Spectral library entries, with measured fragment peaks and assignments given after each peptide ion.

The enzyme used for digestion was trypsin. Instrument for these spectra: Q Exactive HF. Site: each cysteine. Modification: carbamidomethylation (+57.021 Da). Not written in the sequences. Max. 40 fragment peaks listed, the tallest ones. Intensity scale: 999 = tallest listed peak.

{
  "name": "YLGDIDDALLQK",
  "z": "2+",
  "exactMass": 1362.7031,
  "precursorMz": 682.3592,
  "x": [136.075, 249.159, 1087.560, 277.154, 388.255, 415.181, 258.144, 700.311, 802.430, 587.229, 275.171, 286.139, 302.098, 501.339, 572.375, 147.113, 257.161, 129.102, 528.267, 242.149, 915.509, 687.401, 449.200, 120.081, 300.155, 813.399, 569.218, 201.123, 130.086, 240.134, 655.296, 334.176, 1030.530, 474.147, 371.229, 672.323, 119.049, 229.118, 101.071, 785.402],
  "h": [999, 732, 178, 135, 116, 89, 86, 85, 82, 81, 74, 73, 69, 64, 61, 61, 59, 53, 48, 47, 45, 43, 42, 42, 39, 38, 34, 33, 32, 27, 26, 26, 22, 22, 22, 21, 19, 19, 18, 18],
  "ann": ["immonium Y", "a2", "y10", "b2", "y3", "internal-IDDA", "y2-NH3", "", "y7", "", "y2", "internal-LGD", "internal-DDA", "y4", "y5", "y1", "y2-H2O", "y1-H2O", "", "internal-LQ", "y8", "y6", "b4", "", "internal-DAL", "", "", "internal-DI-CO", "y1-NH3", "", "", "b3", "y9", "", "y3-NH3", "", "", "internal-DI", "immonium Q", "y7-NH3"]
}
Confidence in the match: 99%

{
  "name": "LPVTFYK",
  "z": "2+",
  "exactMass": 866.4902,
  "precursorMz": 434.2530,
  "x": [86.097, 70.066, 169.133, 72.081, 120.081, 129.102, 136.076, 377.710, 147.112, 310.176, 84.081, 558.292, 185.164, 130.086, 197.128, 657.359, 175.119, 110.071, 298.176, 249.123, 457.244, 656.372, 183.149, 84.045, 754.414, 330.181, 211.144, 385.255, 221.128, 104.053, 201.123, 280.165, 427.234, 445.244, 235.107, 102.055, 74.061, 159.091, 292.166, 213.160],
  "h": [999, 772, 267, 258, 237, 201, 183, 181, 175, 167, 165, 150, 126, 106, 103, 102, 97, 84, 68, 60, 58, 57, 56, 48, 46, 44, 40, 35, 34, 33, 32, 32, 29, 28, 28, 27, 26, 26, 26, 24],
  "ann": ["immonium L/I", "immonium P", "internal-PV-CO", "immonium V", "immonium F", "y1-H2O", "immonium Y", "y6++", "y1", "y2", "immonium K-NH3", "y4", "", "y1-NH3", "internal-PV", "y5", "", "", "internal-PVT", "internal-TF", "y3", "", "a2", "", "y6", "", "b2", "", "internal-TF-CO", "", "internal-VT", "internal-PVT-H2O", "", "internal-PVTF", "", "", "immonium T", "", "y2-H2O", ""]
}
Confidence in the match: 99%

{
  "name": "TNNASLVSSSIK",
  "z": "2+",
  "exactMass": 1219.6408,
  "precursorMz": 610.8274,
  "x": [216.098, 820.476, 86.097, 521.294, 620.361, 147.113, 129.102, 129.066, 733.445, 891.516, 136.075, 330.139, 1005.557, 110.071, 313.114, 87.056, 201.123, 199.071, 120.081, 130.086, 279.133, 347.229, 434.260, 171.076, 113.035, 186.087, 260.196, 175.119, 173.128, 198.087, 511.196, 143.118, 181.060, 188.102, 158.092, 582.268, 229.092, 244.093, 456.246, 401.177],
  "h": [999, 635, 562, 525, 428, 377, 310, 302, 300, 282, 276, 264, 260, 256, 253, 250, 247, 220, 212, 211, 205, 170, 170, 152, 137, 136, 128, 113, 112, 111, 109, 109, 108, 106, 106, 106, 102, 94, 92, 84],
  "ann": ["b2", "y8", "immonium L/I", "y5", "y6", "y1", "y1-H2O", "", "y7", "y9", "", "b3", "y10", "", "b3-NH3", "immonium N", "internal-SL", "b2-NH3", "", "y1-NH3", "", "y3", "y4", "", "", "internal-NA", "y2", "", "internal-SL-CO", "b2-H2O", "", "", "", "a2", "internal-NA-CO", "", "internal-NN", "", "", "b4"]
}
Confidence in the match: 99%